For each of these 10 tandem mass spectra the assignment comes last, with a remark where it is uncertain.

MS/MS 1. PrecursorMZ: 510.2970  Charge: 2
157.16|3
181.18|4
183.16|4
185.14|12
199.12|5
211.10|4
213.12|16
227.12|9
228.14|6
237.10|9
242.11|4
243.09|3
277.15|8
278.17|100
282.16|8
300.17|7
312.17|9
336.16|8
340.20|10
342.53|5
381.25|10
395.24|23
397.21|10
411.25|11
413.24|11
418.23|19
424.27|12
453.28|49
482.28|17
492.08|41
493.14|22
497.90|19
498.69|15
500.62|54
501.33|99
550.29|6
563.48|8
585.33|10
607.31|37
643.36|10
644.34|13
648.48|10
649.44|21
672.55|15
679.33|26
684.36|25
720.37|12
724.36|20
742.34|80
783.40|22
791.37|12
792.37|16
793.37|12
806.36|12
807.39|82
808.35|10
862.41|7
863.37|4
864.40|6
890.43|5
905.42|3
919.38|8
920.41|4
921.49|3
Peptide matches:
#1 VLSLVDDPR(+6.02), confident, 98%
Explained intensity: 45%
Matched peaks:
157.16|3 unknown
181.18|4 y1
183.16|4 unknown
185.14|12 a2
199.12|5 unknown
211.10|4 unknown
213.12|16 b2
227.12|9 unknown
228.14|6 unknown
237.10|9 unknown
242.11|4 unknown
243.09|3 unknown
277.15|8 unknown
278.17|100 y2
282.16|8 b3-H2O
300.17|7 b3
312.17|9 unknown
336.16|8 unknown
340.20|10 unknown
342.53|5 unknown
381.25|10 unknown
395.24|23 b4-H2O
397.21|10 unknown
411.25|11 unknown
413.24|11 b4
418.23|19 unknown
424.27|12 unknown
453.28|49 unknown
482.28|17 unknown
492.08|41 unknown
493.14|22 unknown
497.90|19 unknown
498.69|15 unknown
500.62|54 unknown
501.33|99 prec-H2O++
550.29|6 unknown
563.48|8 unknown
585.33|10 unknown
607.31|37 y5
643.36|10 unknown
644.34|13 unknown
648.48|10 unknown
649.44|21 unknown
672.55|15 unknown
679.33|26 unknown
684.36|25 unknown
720.37|12 y6
724.36|20 b7-H2O
742.34|80 b7
783.40|22 unknown
791.37|12 unknown
792.37|16 unknown
793.37|12 unknown
806.36|12 unknown
807.39|82 y7
808.35|10 y7 13C
862.41|7 unknown
863.37|4 unknown
864.40|6 unknown
890.43|5 unknown
905.42|3 unknown
919.38|8 unknown
920.41|4 unknown
921.49|3 unknown

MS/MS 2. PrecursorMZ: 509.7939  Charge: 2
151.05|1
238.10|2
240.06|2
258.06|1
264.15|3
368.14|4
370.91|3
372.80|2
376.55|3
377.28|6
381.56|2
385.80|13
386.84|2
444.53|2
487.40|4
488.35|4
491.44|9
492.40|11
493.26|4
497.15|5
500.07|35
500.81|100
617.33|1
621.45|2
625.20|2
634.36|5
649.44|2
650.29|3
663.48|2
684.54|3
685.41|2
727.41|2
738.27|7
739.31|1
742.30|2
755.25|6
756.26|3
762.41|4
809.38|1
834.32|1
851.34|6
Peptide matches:
#1 QQQEQLLK(+4.03), confident, 99%
Explained intensity: 58%
Matched peaks:
151.05|1 y1
238.10|2 unknown
240.06|2 b2-NH3
258.06|1 unknown
264.15|3 y2
368.14|4 b3-NH3
370.91|3 unknown
372.80|2 unknown
376.55|3 unknown
377.28|6 y3
381.56|2 unknown
385.80|13 unknown
386.84|2 unknown
444.53|2 unknown
487.40|4 y4-H2O
488.35|4 unknown
491.44|9 unknown
492.40|11 unknown
493.26|4 unknown
497.15|5 b4-NH3
500.07|35 unknown
500.81|100 prec-H2O++
617.33|1 unknown
621.45|2 unknown
625.20|2 unknown
634.36|5 y5
649.44|2 unknown
650.29|3 unknown
663.48|2 unknown
684.54|3 unknown
685.41|2 unknown
727.41|2 unknown
738.27|7 b6-NH3
739.31|1 b6-NH3 13C
742.30|2 unknown
755.25|6 b6
756.26|3 b6 13C
762.41|4 y6
809.38|1 unknown
834.32|1 unknown
851.34|6 b7-NH3

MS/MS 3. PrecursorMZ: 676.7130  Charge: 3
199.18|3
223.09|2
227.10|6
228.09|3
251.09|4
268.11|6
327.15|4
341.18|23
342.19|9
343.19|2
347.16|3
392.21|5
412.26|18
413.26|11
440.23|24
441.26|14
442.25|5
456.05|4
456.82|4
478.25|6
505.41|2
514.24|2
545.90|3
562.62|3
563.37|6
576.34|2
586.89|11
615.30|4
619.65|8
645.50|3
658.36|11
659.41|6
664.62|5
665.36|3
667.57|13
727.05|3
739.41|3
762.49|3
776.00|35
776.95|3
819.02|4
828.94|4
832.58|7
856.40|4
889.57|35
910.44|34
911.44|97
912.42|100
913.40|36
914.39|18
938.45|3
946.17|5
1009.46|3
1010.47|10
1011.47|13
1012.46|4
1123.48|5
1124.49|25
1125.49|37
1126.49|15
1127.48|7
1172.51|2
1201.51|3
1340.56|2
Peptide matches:
#1 HINLPLPAPHAQYAIPNR(+6.02), probable, 90%
Explained intensity: 19%
Matched peaks:
199.18|3 unknown
223.09|2 a2
227.10|6 unknown
228.09|3 unknown
251.09|4 b2
268.11|6 unknown
327.15|4 unknown
341.18|23 unknown
342.19|9 unknown
343.19|2 unknown
347.16|3 b3-H2O
392.21|5 y3
412.26|18 unknown
413.26|11 unknown
440.23|24 unknown
441.26|14 unknown
442.25|5 unknown
456.05|4 unknown
456.82|4 unknown
478.25|6 b4
505.41|2 y4
514.24|2 unknown
545.90|3 b10++
562.62|3 unknown
563.37|6 unknown
576.34|2 y5
586.89|11 y10++
615.30|4 unknown
619.65|8 unknown
645.50|3 b12++
658.36|11 unknown
659.41|6 unknown
664.62|5 unknown
665.36|3 unknown
667.57|13 unknown
727.05|3 b13++
739.41|3 y6
762.49|3 b14++
776.00|35 y14++
776.95|3 unknown
819.02|4 b15++
828.94|4 unknown
832.58|7 y15++
856.40|4 b8
889.57|35 y16++
910.44|34 unknown
911.44|97 unknown
912.42|100 unknown
913.40|36 unknown
914.39|18 unknown
938.45|3 y8
946.17|5 y17++
1009.46|3 unknown
1010.47|10 unknown
1011.47|13 unknown
1012.46|4 unknown
1123.48|5 unknown
1124.49|25 unknown
1125.49|37 unknown
1126.49|15 unknown
1127.48|7 unknown
1172.51|2 y10
1201.51|3 unknown
1340.56|2 unknown

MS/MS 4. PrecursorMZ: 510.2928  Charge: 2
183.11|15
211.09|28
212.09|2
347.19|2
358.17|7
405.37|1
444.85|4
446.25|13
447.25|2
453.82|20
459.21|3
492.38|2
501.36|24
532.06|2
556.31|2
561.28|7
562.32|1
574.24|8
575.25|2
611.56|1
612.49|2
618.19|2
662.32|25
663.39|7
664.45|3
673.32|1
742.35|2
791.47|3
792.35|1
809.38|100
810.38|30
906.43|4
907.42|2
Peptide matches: unidentified

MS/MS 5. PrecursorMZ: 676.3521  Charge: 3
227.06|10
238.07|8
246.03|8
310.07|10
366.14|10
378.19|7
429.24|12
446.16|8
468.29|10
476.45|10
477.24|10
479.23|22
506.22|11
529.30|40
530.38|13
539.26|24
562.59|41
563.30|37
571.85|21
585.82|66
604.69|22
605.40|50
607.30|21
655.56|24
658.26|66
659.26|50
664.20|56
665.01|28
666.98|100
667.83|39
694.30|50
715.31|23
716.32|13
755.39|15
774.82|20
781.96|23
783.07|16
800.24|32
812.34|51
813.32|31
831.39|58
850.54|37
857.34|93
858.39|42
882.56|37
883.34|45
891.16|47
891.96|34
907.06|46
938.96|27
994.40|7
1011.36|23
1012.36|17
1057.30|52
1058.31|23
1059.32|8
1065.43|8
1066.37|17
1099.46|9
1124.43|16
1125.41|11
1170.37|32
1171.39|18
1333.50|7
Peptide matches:
#1 NMAEQIIQEIYSQIQSK(+4.03), confident, 99%
Explained intensity: 48%
Matched peaks:
227.06|10 unknown
238.07|8 y2
246.03|8 b2
310.07|10 unknown
366.14|10 y3
378.19|7 unknown
429.24|12 y7++
446.16|8 b4
468.29|10 unknown
476.45|10 unknown
477.24|10 unknown
479.23|22 y4
506.22|11 unknown
529.30|40 b9++
530.38|13 unknown
539.26|24 unknown
562.59|41 unknown
563.30|37 unknown
571.85|21 unknown
585.82|66 b10++
604.69|22 unknown
605.40|50 unknown
607.30|21 y5
655.56|24 unknown
658.26|66 b11-H2O++
659.26|50 unknown
664.20|56 unknown
665.01|28 unknown
666.98|100 b11++
667.83|39 unknown
694.30|50 y6
715.31|23 unknown
716.32|13 unknown
755.39|15 unknown
774.82|20 b13++
781.96|23 unknown
783.07|16 unknown
800.24|32 b7
812.34|51 unknown
813.32|31 unknown
831.39|58 b14++
850.54|37 unknown
857.34|93 y7
858.39|42 y7 13C
882.56|37 unknown
883.34|45 unknown
891.16|47 y15++
891.96|34 unknown
907.06|46 unknown
938.96|27 b16++
994.40|7 unknown
1011.36|23 unknown
1012.36|17 unknown
1057.30|52 b9
1058.31|23 b9 13C
1059.32|8 unknown
1065.43|8 unknown
1066.37|17 unknown
1099.46|9 y9
1124.43|16 unknown
1125.41|11 unknown
1170.37|32 b10
1171.39|18 b10 13C
1333.50|7 b11

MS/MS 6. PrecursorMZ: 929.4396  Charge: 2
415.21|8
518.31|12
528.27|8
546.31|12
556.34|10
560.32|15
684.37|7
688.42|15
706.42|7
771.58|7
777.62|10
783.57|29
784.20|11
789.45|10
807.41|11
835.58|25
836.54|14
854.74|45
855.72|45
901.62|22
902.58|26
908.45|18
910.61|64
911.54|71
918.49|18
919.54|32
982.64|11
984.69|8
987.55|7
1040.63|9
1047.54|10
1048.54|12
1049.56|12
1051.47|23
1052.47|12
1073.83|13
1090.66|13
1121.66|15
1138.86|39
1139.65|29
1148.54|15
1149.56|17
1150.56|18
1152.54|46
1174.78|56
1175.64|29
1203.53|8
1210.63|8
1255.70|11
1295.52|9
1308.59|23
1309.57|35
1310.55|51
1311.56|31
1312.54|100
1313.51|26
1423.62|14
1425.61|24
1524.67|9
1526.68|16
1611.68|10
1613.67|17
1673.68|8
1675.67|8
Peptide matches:
#1 FPSTIC(+57.02)TESFQFLDR(+10.01), confident, 99%
Explained intensity: 27%
Matched peaks:
415.21|8 b4-H2O
518.31|12 a5
528.27|8 b5-H2O
546.31|12 b5
556.34|10 unknown
560.32|15 y4
684.37|7 unknown
688.42|15 y5
706.42|7 b6
771.58|7 unknown
777.62|10 unknown
783.57|29 unknown
784.20|11 unknown
789.45|10 unknown
807.41|11 b7 or y13++
835.58|25 unknown
836.54|14 unknown
854.74|45 unknown
855.72|45 unknown
901.62|22 unknown
902.58|26 unknown
908.45|18 unknown
910.61|64 unknown
911.54|71 unknown
918.49|18 unknown
919.54|32 unknown
982.64|11 unknown
984.69|8 unknown
987.55|7 unknown
1040.63|9 unknown
1047.54|10 unknown
1048.54|12 unknown
1049.56|12 unknown
1051.47|23 y8
1052.47|12 y8 13C
1073.83|13 unknown
1090.66|13 unknown
1121.66|15 unknown
1138.86|39 unknown
1139.65|29 unknown
1148.54|15 unknown
1149.56|17 unknown
1150.56|18 unknown
1152.54|46 y9
1174.78|56 unknown
1175.64|29 unknown
1203.53|8 unknown
1210.63|8 unknown
1255.70|11 unknown
1295.52|9 y10-NH3
1308.59|23 unknown
1309.57|35 unknown
1310.55|51 unknown
1311.56|31 unknown
1312.54|100 y10
1313.51|26 y10 13C
1423.62|14 unknown
1425.61|24 y11
1524.67|9 unknown
1526.68|16 y12
1611.68|10 unknown
1613.67|17 y13
1673.68|8 b14
1675.67|8 unknown

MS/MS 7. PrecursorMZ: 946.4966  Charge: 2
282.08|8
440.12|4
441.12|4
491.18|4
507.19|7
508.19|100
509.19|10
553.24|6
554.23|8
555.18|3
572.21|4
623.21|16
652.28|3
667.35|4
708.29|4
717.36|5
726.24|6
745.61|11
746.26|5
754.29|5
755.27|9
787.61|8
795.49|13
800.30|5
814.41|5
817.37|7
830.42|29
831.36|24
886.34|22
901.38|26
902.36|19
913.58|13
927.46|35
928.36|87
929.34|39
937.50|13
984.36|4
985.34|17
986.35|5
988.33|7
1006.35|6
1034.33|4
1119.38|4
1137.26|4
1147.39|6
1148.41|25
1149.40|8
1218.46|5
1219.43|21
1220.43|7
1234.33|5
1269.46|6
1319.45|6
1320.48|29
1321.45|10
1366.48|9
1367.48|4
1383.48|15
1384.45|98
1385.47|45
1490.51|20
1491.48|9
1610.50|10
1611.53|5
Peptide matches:
#1 GSSAVGLTAYVMK(+4.03)DPETR(+6.02), confident, 99%
Explained intensity: 61%
Matched peaks:
282.08|8 y2
440.12|4 unknown
441.12|4 b6-H2O
491.18|4 y4-NH3
507.19|7 unknown
508.19|100 y4
509.19|10 y4 13C
553.24|6 unknown
554.23|8 b7-H2O
555.18|3 b7-H2O 13C
572.21|4 b7
623.21|16 y5
652.28|3 unknown
667.35|4 unknown
708.29|4 y12-H2O++
717.36|5 y12++
726.24|6 b9-H2O
745.61|11 y13++
746.26|5 unknown
754.29|5 unknown
755.27|9 y6
787.61|8 unknown
795.49|13 y14++
800.30|5 unknown
814.41|5 unknown
817.37|7 unknown
830.42|29 unknown
831.36|24 unknown
886.34|22 y7
901.38|26 unknown
902.36|19 unknown
913.58|13 unknown
927.46|35 unknown
928.36|87 unknown
929.34|39 unknown
937.50|13 prec-H2O++
984.36|4 unknown
985.34|17 y8
986.35|5 y8 13C
988.33|7 b11-H2O
1006.35|6 b11
1034.33|4 unknown
1119.38|4 b12-H2O
1137.26|4 b12
1147.39|6 unknown
1148.41|25 y9
1149.40|8 y9 13C
1218.46|5 unknown
1219.43|21 y10
1220.43|7 y10 13C
1234.33|5 unknown
1269.46|6 b13
1319.45|6 unknown
1320.48|29 y11
1321.45|10 y11 13C
1366.48|9 b14-H2O
1367.48|4 unknown
1383.48|15 unknown
1384.45|98 b14
1385.47|45 b14 13C
1490.51|20 y13
1491.48|9 y13 13C
1610.50|10 b16
1611.53|5 b16 13C

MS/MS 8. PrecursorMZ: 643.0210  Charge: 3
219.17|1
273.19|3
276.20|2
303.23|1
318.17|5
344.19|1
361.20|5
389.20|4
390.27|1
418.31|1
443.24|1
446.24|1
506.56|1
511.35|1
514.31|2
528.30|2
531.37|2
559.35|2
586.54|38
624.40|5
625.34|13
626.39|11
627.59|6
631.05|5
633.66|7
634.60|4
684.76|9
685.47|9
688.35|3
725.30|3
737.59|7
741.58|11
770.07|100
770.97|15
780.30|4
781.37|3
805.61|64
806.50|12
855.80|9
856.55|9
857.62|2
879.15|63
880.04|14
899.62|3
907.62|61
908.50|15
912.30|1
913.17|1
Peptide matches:
#1 LGFAGLVQEISFGTTK(+8.01)DK(+8.01), probable, 90%
Explained intensity: 66%
Matched peaks:
219.17|1 unknown
273.19|3 unknown
276.20|2 unknown
303.23|1 unknown
318.17|5 b3
344.19|1 unknown
361.20|5 a4
389.20|4 unknown
390.27|1 unknown
418.31|1 unknown
443.24|1 unknown
446.24|1 unknown
506.56|1 unknown
511.35|1 unknown
514.31|2 unknown
528.30|2 unknown
531.37|2 unknown
559.35|2 b6
586.54|38 y16+++
624.40|5 unknown
625.34|13 unknown
626.39|11 unknown
627.59|6 unknown
631.05|5 unknown
633.66|7 unknown
634.60|4 unknown
684.76|9 y12++
685.47|9 unknown
688.35|3 unknown
725.30|3 unknown
737.59|7 unknown
741.58|11 y13++
770.07|100 y14++
770.97|15 unknown
780.30|4 unknown
781.37|3 unknown
805.61|64 y15++
806.50|12 unknown
855.80|9 unknown
856.55|9 unknown
857.62|2 unknown
879.15|63 y16++
880.04|14 unknown
899.62|3 y8
907.62|61 y17++
908.50|15 unknown
912.30|1 unknown
913.17|1 unknown

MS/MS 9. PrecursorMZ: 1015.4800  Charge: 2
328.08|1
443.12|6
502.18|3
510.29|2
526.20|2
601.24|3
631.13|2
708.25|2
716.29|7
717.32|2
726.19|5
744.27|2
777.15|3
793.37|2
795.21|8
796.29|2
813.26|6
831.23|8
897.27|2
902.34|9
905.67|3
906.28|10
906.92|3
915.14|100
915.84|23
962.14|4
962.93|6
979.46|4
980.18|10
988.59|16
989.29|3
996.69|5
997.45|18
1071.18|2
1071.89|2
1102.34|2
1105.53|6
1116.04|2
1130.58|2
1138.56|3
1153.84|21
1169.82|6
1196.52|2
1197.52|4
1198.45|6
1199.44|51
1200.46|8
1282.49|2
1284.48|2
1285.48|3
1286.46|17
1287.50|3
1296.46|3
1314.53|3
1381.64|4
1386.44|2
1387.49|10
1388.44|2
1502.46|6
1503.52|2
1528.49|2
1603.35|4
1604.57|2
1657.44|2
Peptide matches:
#1 EAPETDTSPSLWDVEFAK(+8.01), confident, 99%
Explained intensity: 58%
Matched peaks:
328.08|1 unknown
443.12|6 unknown
502.18|3 y4
510.29|2 unknown
526.20|2 unknown
601.24|3 y5
631.13|2 unknown
708.25|2 unknown
716.29|7 unknown
717.32|2 unknown
726.19|5 b7-H2O
744.27|2 b7
777.15|3 unknown
793.37|2 unknown
795.21|8 unknown
796.29|2 unknown
813.26|6 b8-H2O
831.23|8 b8
897.27|2 unknown
902.34|9 y7
905.67|3 unknown
906.28|10 y16-H2O++
906.92|3 unknown
915.14|100 y16++
915.84|23 unknown
962.14|4 unknown
962.93|6 unknown
979.46|4 unknown
980.18|10 unknown
988.59|16 unknown
989.29|3 unknown
996.69|5 unknown
997.45|18 y8-H2O or b10-H2O
1071.18|2 unknown
1071.89|2 unknown
1102.34|2 y9
1105.53|6 unknown
1116.04|2 unknown
1130.58|2 unknown
1138.56|3 unknown
1153.84|21 unknown
1169.82|6 unknown
1196.52|2 unknown
1197.52|4 unknown
1198.45|6 unknown
1199.44|51 y10
1200.46|8 y10 13C
1282.49|2 unknown
1284.48|2 unknown
1285.48|3 unknown
1286.46|17 y11
1287.50|3 y11 13C
1296.46|3 b12-H2O
1314.53|3 b12
1381.64|4 unknown
1386.44|2 unknown
1387.49|10 y12
1388.44|2 y12 13C
1502.46|6 y13
1503.52|2 y13 13C
1528.49|2 b14
1603.35|4 unknown
1604.57|2 unknown
1657.44|2 unknown

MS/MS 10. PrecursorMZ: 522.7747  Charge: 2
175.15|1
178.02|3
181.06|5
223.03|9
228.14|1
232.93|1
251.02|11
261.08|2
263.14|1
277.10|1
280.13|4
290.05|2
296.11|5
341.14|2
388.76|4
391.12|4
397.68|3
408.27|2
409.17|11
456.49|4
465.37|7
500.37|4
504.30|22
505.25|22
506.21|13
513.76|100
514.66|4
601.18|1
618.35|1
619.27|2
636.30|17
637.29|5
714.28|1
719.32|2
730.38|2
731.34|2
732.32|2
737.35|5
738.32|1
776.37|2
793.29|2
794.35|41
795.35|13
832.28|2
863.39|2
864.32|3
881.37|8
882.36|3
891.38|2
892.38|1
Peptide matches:
#1 YSGTLNLDR(+6.02), confident, 99%
Explained intensity: 79%
Matched peaks:
175.15|1 unknown
178.02|3 unknown
181.06|5 y1
223.03|9 a2
228.14|1 unknown
232.93|1 unknown
251.02|11 b2
261.08|2 unknown
263.14|1 unknown
277.10|1 unknown
280.13|4 a3
290.05|2 b3-H2O
296.11|5 y2
341.14|2 unknown
388.76|4 unknown
391.12|4 unknown
397.68|3 y7++
408.27|2 unknown
409.17|11 y3
456.49|4 unknown
465.37|7 unknown
500.37|4 unknown
504.30|22 b5-H2O
505.25|22 y4-H2O
506.21|13 unknown
513.76|100 prec-H2O++
514.66|4 unknown
601.18|1 unknown
618.35|1 unknown
619.27|2 unknown
636.30|17 y5
637.29|5 y5 13C
714.28|1 unknown
719.32|2 unknown
730.38|2 unknown
731.34|2 b7-H2O
732.32|2 unknown
737.35|5 y6
738.32|1 y6 13C
776.37|2 unknown
793.29|2 unknown
794.35|41 y7
795.35|13 y7 13C
832.28|2 unknown
863.39|2 unknown
864.32|3 b8
881.37|8 y8
882.36|3 y8 13C
891.38|2 unknown
892.38|1 unknown

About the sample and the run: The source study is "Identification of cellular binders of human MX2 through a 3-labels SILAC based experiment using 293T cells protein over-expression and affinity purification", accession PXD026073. Source organism: Homo sapiens. The study searches for cellular proteins that bind the interferon-induced antiviral protein MX2 in human 293T cells. Tagged MX2, MX1, the MX2 R11-13A mutant, GFP or GFP fused to the MX2 amino-terminal domain, or empty vector were over-expressed in cells labelled by 3-plex SILAC, affinity purified, pooled and compared by binding protein ratios. Proteolysis: trypsin. Acquisition was done on LTQ Orbitrap Velos. Fragment masses are of low resolution, good to about 0.5 m/z.